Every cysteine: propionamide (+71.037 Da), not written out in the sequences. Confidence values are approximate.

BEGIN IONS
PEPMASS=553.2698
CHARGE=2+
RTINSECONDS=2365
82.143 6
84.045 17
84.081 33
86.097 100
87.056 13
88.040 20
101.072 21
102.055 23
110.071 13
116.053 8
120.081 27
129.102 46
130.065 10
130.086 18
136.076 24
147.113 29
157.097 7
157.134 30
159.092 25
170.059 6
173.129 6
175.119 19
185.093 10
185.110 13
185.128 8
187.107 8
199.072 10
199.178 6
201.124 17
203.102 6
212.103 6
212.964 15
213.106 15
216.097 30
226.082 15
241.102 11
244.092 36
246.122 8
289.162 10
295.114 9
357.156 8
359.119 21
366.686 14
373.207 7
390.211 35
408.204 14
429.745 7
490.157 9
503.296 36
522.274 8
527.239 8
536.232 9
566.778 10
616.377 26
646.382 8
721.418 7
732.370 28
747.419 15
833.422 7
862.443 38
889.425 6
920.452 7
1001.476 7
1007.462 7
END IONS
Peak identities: imm(E-18) at 84.045 | imm(L/I) at 86.097 | a1 at 87.056 | imm(D) at 88.040 | imm(E) at 102.055 | y1 at 175.119 | a2 at 216.097 | b2-18 at 226.082 | b2 at 244.092 | y3 at 289.162 | b3 at 359.119 | y4 at 390.211 | b4 at 490.157 | y5 at 503.296 | y6 at 616.377 | y7 at 747.419 | y8 at 862.443
Top hit: NEDMLITGGR
ID confidence: secure
Elemental formula: C44H76N14O17S
Calculated monoisotopic mass: 1104.5234 Da
Precursor error: +1.5 ppm
Cleavages seen: 7 of 9
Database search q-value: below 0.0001
From protein: Xanthine dehydrogenase/oxidase (XDH, P80457)
Location: 830-839
Precursor neutral mass: 1104.525 Da

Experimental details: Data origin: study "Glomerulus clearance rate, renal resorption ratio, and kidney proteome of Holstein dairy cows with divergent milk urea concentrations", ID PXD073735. The origin of the sample is Bos taurus. Experimental condition: strain: German Holstein; material: kidney cortex and medulla; medium: total mixed ration, 15% crude protein. Proteolysis: trypsin. Measurements were performed with Q Exactive HF as the instrument.